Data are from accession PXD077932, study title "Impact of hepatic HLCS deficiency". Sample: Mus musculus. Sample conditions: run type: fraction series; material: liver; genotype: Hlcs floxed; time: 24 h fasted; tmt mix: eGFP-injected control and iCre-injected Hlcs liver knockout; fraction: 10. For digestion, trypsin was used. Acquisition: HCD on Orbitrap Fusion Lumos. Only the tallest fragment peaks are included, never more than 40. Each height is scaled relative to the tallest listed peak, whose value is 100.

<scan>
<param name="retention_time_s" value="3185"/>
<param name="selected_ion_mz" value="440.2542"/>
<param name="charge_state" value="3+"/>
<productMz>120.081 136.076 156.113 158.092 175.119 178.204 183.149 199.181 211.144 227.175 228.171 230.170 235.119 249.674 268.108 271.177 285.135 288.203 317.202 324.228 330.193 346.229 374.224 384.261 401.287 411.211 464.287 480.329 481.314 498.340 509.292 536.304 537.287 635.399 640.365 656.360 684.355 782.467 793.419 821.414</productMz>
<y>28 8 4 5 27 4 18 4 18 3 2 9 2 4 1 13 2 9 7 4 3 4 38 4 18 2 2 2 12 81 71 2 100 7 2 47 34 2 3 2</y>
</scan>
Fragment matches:
y1	175.12
y2	288.20
y3	401.29
y4	498.34
y4++	249.67
y5	635.40
y6	782.47
b1	317.20
b2	374.22
b3	537.29
b4	684.36
b5	821.41
b5++	411.21
y1-NH3	158.09
y2-NH3	271.18
y3-NH3	384.26
y4-H2O	480.33
y4-NH3	481.31
a2	346.23
a3	509.29
a4	656.36
a5	793.42
internal-PL-CO	183.15
internal-LL-CO	199.18
internal-PL	211.14
internal-LL	227.18
internal-HP	235.12
internal-FH	285.14
internal-PLL	324.23
imm. F	120.08
imm. Y	136.08
tag ion	230.17
Candidate: [+229.1629]-SGYFHPLLR 99%
PTMs: a TMT 6/10/11-plex tag on the N-terminus
Formula: C60[13C]4H96N15[15N]O14
Theoretical neutral mass: 1317.7396 Da
Matched intensity: 97%
Backbone bonds with an ion: 8 of 8
Organism: Mus musculus
Observed mass: 1317.741 Da
Residues the ladder does not order: none